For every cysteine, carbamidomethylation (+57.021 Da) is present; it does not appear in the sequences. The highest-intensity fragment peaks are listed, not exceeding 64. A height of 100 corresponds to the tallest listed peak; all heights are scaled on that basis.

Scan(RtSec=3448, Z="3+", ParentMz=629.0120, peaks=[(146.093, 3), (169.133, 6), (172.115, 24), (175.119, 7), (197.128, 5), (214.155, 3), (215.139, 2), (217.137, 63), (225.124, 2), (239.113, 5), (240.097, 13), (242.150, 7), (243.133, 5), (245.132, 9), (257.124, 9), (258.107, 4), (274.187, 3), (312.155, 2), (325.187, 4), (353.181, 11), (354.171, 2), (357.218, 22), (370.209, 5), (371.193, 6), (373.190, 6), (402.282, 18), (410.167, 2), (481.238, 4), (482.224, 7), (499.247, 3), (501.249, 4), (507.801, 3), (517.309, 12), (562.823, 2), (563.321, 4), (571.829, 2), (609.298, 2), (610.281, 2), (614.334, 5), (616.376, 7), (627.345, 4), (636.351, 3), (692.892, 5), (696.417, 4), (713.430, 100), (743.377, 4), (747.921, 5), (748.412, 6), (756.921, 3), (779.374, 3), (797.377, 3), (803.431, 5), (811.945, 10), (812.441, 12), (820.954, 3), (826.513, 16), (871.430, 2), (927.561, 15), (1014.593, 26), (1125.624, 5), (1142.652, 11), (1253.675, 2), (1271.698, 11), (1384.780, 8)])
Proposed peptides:
1) MIQQLEQSTLPVDKVR (0.99)
PTMs: none | Molecular formula: C81H141N23O26S | Calculated mass: 1884.0139 Da | Error: +0.2 ppm | Protein: Aspartate-semialdehyde dehydrogenase (asd, P10539) | Taxon: Streptococcus mutans | Order not shown by the fragments: M1-I2
Fragment ions: y1 at 175.119; y2 at 274.187; y3 at 402.282; y4 at 517.309; y5 at 616.376; y6 at 713.430; y6^2 at 357.218; y7 at 826.513; y8 at 927.561; y9 at 1014.593; y9^2 at 507.801; y10 at 1142.652; y10^2 at 571.829; y11 at 1271.698; y11^2 at 636.351; y12 at 1384.780; y12^2 at 692.892; y13^2 at 756.921; y14^2 at 820.954; b2 at 245.132; b3 at 373.190; b4 at 501.249; b5 at 614.334; b6 at 743.377; b7 at 871.430; y10-NH3 at 1125.624; y10-H2O^2 at 562.823; y10-NH3^2 at 563.321; y11-H2O at 1253.675; y11-H2O^2 at 627.345; y13-H2O^2 at 747.921; y13-NH3^2 at 748.412; y14-H2O^2 at 811.945; y14-NH3^2 at 812.441; a2 at 217.137; int(PV-CO) at 169.133; int(PV) at 197.128; int(IQ-CO) at 214.155; int(TL) at 215.139; int(LE-H2O) at 225.124; int(EQ-H2O) at 240.097; int(IQ) at 242.150; int(LE) at 243.133; int(QQ) at 257.124; int(EQ) at 258.107; int(PVD) at 312.155; int(QLE-H2O) at 353.181; int(IQQ) at 370.209; int(QLE) at 371.193; int(QQLE) at 499.247

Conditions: The sample under study is from Streptococcus mutans serotype C. Sample conditions: material: cytoplasmic membrane; medium: Terleckyj defined medium; genotype: srtA deletion. Digestion of the proteins employed trypsin. Data were collected on Q Exactive HF.